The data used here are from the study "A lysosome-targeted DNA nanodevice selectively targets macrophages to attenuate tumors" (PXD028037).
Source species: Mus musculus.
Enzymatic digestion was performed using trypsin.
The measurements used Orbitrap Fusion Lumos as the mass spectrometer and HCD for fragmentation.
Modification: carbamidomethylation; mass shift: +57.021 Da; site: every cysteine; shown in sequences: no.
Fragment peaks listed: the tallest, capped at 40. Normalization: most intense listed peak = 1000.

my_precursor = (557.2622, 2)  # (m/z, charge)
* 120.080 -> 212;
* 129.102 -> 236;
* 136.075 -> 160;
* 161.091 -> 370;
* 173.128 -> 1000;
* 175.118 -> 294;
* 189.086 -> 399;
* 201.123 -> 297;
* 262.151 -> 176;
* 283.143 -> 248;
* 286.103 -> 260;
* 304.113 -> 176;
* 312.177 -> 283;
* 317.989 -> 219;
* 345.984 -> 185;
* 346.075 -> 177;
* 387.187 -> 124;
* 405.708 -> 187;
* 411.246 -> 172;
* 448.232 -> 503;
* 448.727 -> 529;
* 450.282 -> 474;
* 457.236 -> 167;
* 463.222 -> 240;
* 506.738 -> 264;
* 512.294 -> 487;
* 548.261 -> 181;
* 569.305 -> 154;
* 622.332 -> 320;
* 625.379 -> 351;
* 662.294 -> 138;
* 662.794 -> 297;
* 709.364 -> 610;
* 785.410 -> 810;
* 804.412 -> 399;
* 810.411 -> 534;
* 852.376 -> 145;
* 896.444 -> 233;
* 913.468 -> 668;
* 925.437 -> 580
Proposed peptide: TSDTSGDFRK
Certainty: firm
Modifications: none; Formula: C45H72N14O19; Calculated mass: 1112.5098 Da; Share of listed intensity explained: 38%; Bonds covered: 6 of 9; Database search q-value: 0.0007; Protein match: Annexin A1 (Anxa1, P10107); Measured neutral mass: 1112.510 Da; Termini: one end was not made by the enzyme; Stretches of unproven order: G6-D7, F8-K10
Fragment annotation: 450.282: y3; 622.332: y5; 709.364: y6; 810.411: y7; 405.708: y7^2; 925.437: y8; 463.222: y8^2; 506.738: y9^2; 189.086: b2; 304.113: b3; 129.102: y1-H2O; 286.103: b3-H2O; 161.091: a2; 548.261: p-H2O^2; 120.080: F immonium